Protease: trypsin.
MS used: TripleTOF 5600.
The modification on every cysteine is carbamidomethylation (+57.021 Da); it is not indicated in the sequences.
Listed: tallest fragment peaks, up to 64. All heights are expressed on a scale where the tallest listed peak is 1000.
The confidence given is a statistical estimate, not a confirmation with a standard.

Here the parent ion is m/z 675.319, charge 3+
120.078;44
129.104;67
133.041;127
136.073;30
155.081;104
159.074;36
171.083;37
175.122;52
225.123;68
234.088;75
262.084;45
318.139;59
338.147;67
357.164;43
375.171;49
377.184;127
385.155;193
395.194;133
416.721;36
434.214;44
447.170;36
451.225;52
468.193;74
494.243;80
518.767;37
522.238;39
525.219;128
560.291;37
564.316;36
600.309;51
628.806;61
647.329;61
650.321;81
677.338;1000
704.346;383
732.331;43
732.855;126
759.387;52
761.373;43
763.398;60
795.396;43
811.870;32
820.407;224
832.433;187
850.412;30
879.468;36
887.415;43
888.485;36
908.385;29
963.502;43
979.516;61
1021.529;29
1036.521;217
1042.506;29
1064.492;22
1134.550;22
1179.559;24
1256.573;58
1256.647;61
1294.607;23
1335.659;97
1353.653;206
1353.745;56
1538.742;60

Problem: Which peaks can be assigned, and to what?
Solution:
  560.29 y4+
  647.33 y5+
  704.35 y6+
  832.43 y7+
  416.72 y7++
  979.52 y8+
  1036.52 y9+
  518.77 y9++
  600.31 y10++
  628.81 y11++
  1353.65 y12+
  677.34 y12++
  1538.74 y14+
  820.41 y15++
  225.12 b2+
  385.16 b3+
  1335.66 y12-H2O+
  732.86 y13-NH3++
  761.37 y14-NH3++
  468.19 b4-H2O+
  525.22 b5-H2O+
  357.16 a3+
  155.08 internal-PG
  159.07 internal-TG
  234.09 internal-CT-CO
  262.08 internal-CT
  375.17 internal-LCT
  133.04 immonium C(cam)
  136.07 immonium Y

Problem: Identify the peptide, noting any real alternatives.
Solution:
1. [Gln->pyro-Glu]-QLCTGQPGYGFKGSTFHR (99%)

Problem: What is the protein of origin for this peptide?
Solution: Peptidyl-prolyl cis-trans isomerase (A0A8C1V331), residues 38 to 55; the same sequence is also encoded elsewhere (other genes: 1).